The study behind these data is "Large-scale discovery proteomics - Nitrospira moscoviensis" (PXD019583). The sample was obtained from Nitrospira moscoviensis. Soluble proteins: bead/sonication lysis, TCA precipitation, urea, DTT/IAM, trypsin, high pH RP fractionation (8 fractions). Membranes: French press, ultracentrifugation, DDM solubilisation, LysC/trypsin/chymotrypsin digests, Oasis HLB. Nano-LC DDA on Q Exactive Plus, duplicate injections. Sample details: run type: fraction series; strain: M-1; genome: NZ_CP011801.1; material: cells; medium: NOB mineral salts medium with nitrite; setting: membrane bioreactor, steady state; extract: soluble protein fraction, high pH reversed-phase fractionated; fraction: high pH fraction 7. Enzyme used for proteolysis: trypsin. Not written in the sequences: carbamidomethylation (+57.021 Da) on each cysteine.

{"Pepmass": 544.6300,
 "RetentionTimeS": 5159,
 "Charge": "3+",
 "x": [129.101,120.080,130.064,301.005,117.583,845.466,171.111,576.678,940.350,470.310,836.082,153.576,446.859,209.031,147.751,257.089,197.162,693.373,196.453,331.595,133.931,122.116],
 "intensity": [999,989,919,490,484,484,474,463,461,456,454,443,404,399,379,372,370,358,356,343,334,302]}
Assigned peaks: -
Putative IDs: unassigned
Measured neutral mass: 1630.868 Da